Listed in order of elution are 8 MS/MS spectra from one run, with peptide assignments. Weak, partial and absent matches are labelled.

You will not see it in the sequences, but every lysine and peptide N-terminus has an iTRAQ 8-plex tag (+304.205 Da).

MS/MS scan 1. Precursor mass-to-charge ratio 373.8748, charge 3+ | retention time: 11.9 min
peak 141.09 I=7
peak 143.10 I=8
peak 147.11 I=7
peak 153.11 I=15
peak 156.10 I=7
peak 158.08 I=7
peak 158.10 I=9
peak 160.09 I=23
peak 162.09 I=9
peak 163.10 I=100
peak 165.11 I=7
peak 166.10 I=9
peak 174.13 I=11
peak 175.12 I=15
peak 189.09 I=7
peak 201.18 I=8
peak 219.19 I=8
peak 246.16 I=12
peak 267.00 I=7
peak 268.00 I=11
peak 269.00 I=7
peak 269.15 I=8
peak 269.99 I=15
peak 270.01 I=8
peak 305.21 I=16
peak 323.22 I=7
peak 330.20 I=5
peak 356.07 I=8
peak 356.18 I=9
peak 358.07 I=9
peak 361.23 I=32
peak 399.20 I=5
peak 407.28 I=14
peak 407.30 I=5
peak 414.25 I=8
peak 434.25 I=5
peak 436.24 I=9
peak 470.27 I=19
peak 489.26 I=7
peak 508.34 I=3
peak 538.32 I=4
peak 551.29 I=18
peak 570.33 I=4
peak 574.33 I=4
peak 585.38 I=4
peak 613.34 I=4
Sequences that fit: {"MDVPPTR": "low, 55%", "another sequence or form": "low, 45%"}
Ions assigned: 470.27 [y4]; 551.29 [b2]; 305.21 [tag ion]; 175.12 [y1]; 436.24 [b1]

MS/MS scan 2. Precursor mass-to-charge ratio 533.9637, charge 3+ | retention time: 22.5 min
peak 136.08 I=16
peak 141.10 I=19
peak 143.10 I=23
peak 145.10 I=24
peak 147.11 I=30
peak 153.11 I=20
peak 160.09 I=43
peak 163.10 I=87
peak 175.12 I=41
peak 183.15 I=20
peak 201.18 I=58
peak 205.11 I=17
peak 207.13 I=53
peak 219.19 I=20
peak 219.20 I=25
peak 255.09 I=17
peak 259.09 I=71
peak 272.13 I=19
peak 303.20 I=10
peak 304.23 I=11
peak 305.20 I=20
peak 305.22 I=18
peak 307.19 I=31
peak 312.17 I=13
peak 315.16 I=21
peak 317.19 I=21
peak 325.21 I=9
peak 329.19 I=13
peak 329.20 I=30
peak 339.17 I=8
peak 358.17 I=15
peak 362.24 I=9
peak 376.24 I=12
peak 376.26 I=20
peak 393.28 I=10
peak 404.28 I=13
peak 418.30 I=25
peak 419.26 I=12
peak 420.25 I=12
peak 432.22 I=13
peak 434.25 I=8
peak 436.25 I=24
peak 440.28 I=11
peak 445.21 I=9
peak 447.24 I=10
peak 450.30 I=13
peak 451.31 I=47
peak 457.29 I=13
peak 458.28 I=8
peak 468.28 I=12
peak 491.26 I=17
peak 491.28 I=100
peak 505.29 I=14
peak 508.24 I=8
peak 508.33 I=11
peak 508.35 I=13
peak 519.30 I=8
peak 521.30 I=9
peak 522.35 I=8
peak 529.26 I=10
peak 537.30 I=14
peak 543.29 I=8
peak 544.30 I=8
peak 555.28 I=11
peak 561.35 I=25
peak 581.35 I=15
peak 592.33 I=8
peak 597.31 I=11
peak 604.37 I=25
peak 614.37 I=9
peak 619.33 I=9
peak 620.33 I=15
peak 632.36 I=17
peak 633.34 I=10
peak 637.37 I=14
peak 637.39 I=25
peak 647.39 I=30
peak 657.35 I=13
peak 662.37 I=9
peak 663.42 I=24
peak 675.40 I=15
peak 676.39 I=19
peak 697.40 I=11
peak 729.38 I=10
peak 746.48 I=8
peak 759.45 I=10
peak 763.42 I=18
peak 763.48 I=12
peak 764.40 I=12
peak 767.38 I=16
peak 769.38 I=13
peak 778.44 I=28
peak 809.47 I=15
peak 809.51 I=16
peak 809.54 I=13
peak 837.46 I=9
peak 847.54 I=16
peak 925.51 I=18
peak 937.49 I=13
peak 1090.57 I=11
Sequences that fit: no confident match

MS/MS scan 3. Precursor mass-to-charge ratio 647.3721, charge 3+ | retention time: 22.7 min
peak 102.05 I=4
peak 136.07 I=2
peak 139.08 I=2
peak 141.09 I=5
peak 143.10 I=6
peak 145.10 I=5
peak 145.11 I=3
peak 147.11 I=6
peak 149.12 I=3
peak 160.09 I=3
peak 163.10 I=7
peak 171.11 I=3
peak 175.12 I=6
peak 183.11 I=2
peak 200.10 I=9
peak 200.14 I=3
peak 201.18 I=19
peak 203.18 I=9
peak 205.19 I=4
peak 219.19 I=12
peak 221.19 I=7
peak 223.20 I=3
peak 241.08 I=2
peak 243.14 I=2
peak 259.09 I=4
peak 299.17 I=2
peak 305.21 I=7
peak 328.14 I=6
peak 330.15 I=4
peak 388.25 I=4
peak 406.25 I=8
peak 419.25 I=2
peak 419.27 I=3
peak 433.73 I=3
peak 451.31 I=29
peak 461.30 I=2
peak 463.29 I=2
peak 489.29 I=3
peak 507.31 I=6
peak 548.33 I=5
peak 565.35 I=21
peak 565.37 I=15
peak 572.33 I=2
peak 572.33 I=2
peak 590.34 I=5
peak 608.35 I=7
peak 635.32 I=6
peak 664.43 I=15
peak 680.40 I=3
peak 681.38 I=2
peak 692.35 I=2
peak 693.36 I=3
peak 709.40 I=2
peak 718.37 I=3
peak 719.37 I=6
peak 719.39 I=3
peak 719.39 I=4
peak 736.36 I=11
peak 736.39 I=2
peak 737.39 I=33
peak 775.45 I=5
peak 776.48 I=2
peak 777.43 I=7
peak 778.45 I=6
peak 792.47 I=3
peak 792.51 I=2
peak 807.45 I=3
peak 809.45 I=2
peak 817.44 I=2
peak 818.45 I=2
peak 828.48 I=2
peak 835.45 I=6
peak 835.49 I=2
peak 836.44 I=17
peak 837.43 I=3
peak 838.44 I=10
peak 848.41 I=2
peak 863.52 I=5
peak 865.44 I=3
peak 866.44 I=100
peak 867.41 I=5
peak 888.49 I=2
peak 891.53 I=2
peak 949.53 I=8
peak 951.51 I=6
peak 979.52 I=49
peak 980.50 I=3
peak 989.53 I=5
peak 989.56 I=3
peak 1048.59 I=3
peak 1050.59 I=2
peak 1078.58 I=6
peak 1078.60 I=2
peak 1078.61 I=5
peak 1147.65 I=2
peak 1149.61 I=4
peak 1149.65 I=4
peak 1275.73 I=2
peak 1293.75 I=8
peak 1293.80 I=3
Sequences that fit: no reliable match

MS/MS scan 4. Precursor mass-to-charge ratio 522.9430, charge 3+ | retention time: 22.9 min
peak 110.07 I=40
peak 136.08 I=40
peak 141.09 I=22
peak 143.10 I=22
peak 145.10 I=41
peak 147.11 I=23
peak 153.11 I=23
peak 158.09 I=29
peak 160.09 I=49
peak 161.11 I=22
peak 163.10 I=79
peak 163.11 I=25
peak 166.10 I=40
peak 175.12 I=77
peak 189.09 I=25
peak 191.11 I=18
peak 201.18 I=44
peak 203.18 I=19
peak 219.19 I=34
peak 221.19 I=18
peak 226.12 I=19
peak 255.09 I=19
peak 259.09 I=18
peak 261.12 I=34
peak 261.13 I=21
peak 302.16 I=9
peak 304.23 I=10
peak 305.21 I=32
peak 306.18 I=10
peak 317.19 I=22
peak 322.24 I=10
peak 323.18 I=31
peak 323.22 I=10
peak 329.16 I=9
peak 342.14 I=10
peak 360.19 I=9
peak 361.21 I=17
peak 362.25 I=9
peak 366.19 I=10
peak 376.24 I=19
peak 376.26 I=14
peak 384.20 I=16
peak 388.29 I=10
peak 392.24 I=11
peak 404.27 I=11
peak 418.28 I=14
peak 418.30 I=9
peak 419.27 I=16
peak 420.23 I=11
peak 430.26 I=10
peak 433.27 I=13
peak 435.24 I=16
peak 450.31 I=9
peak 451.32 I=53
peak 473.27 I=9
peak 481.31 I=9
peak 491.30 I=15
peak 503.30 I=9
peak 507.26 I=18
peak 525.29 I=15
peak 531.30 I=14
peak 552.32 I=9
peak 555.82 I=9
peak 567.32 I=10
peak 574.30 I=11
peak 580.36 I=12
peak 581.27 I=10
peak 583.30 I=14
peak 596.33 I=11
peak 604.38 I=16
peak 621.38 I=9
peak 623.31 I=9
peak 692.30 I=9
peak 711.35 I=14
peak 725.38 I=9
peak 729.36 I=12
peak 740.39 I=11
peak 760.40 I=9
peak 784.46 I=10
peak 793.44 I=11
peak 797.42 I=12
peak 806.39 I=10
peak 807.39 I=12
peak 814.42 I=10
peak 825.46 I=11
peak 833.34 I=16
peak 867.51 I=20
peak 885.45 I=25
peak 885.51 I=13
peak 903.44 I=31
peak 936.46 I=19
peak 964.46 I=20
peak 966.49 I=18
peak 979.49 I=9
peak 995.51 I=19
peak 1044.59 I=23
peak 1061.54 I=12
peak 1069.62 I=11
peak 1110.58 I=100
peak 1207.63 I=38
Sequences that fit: not identified

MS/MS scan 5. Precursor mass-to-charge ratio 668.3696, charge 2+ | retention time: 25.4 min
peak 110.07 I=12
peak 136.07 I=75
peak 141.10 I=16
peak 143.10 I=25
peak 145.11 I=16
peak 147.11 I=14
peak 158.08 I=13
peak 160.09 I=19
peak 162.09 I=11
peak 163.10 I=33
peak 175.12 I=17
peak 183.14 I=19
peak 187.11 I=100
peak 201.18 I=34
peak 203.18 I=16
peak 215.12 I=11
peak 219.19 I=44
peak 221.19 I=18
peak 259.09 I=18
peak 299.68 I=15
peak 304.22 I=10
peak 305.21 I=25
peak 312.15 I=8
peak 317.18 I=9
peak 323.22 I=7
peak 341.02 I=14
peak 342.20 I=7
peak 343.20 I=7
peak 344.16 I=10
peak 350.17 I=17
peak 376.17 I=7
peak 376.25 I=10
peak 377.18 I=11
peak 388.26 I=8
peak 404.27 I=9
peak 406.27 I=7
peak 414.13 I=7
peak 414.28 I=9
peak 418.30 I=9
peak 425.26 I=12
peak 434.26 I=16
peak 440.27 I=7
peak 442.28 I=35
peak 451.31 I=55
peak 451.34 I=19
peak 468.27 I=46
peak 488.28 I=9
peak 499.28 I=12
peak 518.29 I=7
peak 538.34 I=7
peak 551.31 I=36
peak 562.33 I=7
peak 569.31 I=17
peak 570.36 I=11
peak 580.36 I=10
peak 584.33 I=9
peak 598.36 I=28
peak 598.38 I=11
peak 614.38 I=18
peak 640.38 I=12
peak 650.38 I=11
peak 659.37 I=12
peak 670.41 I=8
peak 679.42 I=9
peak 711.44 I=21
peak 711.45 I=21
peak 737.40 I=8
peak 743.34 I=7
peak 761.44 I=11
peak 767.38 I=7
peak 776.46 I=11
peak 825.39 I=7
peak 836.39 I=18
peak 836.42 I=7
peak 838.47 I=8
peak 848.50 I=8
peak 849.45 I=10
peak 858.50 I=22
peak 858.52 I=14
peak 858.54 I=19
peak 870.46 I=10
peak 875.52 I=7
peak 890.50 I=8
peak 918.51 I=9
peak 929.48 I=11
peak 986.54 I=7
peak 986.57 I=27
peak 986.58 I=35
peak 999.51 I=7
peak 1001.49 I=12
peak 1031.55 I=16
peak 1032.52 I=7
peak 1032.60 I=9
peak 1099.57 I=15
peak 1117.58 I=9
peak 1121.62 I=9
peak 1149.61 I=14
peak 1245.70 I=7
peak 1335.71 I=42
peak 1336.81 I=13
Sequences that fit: none found

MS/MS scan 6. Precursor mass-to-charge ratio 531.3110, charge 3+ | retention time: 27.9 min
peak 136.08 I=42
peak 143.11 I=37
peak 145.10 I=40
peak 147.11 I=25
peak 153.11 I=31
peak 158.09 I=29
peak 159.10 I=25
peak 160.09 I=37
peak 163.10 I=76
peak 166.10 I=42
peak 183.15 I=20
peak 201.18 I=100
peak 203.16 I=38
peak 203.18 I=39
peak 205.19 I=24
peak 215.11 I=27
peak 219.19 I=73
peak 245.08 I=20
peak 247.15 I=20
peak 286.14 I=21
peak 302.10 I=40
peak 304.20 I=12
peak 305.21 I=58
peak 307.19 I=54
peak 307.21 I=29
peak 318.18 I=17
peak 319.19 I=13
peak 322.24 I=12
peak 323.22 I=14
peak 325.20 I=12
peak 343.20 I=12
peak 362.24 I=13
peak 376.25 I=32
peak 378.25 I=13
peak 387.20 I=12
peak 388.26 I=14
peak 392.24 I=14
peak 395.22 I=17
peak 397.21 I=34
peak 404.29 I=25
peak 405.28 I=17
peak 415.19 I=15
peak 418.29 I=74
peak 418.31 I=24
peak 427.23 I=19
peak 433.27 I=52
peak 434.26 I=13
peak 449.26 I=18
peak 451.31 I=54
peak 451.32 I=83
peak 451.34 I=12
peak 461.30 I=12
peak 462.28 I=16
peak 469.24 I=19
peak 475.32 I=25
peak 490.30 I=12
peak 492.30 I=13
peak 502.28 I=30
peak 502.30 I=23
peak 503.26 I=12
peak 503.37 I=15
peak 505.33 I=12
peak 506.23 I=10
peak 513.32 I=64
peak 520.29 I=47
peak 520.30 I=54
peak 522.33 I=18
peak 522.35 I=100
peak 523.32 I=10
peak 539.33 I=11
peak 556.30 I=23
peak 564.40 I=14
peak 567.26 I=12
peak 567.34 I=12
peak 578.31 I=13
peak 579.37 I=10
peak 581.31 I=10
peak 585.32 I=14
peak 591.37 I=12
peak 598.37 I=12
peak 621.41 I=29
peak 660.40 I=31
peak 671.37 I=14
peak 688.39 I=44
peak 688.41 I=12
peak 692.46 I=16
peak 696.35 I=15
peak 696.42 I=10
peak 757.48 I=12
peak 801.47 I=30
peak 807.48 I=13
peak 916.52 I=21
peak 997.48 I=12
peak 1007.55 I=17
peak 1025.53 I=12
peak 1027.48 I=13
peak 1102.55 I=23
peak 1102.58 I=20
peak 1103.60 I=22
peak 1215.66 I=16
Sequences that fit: no peptide assigned

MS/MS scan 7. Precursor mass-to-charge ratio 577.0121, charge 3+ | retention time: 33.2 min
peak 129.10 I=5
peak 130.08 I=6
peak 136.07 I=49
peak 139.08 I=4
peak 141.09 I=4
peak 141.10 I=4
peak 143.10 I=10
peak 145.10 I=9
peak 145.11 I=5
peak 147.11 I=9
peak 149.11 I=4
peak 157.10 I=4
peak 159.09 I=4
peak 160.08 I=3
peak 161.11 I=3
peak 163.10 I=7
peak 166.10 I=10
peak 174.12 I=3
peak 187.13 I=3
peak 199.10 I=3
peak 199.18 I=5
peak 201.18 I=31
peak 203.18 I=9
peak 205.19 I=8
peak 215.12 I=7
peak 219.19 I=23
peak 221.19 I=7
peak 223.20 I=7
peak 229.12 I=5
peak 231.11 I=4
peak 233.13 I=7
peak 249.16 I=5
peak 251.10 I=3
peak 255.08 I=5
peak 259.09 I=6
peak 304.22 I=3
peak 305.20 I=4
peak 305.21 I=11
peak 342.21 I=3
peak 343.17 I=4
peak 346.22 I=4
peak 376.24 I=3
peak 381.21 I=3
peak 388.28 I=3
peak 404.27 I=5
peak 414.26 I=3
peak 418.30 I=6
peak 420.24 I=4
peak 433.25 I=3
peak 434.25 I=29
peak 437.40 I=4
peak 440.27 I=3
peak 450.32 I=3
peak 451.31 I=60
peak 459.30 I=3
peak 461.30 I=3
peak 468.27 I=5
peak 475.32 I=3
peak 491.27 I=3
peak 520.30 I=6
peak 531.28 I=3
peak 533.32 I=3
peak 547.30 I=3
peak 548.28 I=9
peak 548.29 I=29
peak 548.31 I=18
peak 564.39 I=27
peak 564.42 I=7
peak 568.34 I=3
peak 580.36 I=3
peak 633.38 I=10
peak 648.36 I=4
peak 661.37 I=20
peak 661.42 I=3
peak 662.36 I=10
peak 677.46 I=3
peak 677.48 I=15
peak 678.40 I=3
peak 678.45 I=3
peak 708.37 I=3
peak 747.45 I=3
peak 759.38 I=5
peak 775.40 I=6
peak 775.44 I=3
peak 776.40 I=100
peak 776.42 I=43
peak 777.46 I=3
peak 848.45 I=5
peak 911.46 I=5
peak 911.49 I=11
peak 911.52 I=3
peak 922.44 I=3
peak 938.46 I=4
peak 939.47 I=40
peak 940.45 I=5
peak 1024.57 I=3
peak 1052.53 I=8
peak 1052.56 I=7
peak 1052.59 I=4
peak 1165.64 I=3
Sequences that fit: {"ENIDYILLK": "high, 95%"}
Calculated monoisotopic mass: 1728.0283 Da | Explained intensity: 40% | Bonds covered: 8 of 8
Ions assigned: 451.31 [y1]; 136.07 [immonium Y]; 776.42 [b4]; 939.47 [b5]; 434.25 [b1]; 548.29 [b2]; 564.39 [y2]; 661.37 [b3]; 677.48 [y3]; 305.21 [tag ion]; 633.38 [a3]; 1052.56 [b6]; 520.30 [a2]; 759.38 [b4-NH3]; 922.44 [b5-NH3]; 531.28 [b2-NH3]; 1165.64 [b7]

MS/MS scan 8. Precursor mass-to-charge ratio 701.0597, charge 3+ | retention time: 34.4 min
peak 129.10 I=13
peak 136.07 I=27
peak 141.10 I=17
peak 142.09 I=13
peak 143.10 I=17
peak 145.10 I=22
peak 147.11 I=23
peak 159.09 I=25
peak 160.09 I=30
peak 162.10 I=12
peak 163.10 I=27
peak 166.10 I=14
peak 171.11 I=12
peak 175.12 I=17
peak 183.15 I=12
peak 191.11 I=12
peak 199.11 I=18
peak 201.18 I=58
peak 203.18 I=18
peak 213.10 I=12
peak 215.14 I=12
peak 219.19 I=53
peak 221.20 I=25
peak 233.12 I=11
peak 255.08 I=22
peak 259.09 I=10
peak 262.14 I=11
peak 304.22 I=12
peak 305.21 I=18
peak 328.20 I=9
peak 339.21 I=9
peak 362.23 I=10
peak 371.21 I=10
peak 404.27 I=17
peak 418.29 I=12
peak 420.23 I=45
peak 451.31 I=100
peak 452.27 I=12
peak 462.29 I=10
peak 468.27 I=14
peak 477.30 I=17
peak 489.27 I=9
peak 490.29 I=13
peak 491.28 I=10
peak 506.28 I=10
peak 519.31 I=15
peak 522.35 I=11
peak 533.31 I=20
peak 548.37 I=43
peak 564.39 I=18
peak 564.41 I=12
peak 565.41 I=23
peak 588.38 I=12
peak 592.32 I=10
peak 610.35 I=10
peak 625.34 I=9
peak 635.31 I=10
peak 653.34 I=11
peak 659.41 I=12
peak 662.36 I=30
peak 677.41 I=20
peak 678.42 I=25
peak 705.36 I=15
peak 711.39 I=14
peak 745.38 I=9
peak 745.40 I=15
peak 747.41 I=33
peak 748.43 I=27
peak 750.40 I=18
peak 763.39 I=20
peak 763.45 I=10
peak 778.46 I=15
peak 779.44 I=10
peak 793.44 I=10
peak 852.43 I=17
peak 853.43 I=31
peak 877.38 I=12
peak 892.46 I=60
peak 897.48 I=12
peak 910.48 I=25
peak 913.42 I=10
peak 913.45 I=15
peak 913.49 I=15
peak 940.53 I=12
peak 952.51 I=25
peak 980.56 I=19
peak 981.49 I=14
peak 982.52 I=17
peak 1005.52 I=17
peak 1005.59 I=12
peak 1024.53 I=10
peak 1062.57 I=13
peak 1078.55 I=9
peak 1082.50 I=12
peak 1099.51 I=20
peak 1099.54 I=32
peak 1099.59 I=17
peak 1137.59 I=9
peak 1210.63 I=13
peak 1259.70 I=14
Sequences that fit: {"DIETEIGVDNFIK": "high, 90%"}
Calculated monoisotopic mass: 2100.1564 Da | Explained intensity: 17% | Bonds covered: 8 of 12
Ions assigned: 451.31 [y1]; 420.23 [b1]; 662.36 [b3]; 533.31 [b2]; 763.39 [b4]; 305.21 [tag ion]; 564.39 [y2]; 1005.52 [b6]; 745.40 [b4-H2O]; 711.39 [y10-H2O^2]; 940.53 [y5]

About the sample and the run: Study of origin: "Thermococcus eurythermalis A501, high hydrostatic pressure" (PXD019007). Sample from Thermococcus eurythermalis. Cells lysed in urea/thiourea/CHAPS, reduced, alkylated, acetone precipitated, trypsin digested, 8-plex iTRAQ labelled, pooled, SCX fractionated into 20 fractions; nano-LC C18 35 min gradient, TripleTOF 5600 IDA. Conditions of this sample: strain: A501; material: cells; medium: Thermococcales rich medium; genome: CP008887-CP008888. The sample was digested using trypsin. Instrument | TripleTOF 5600.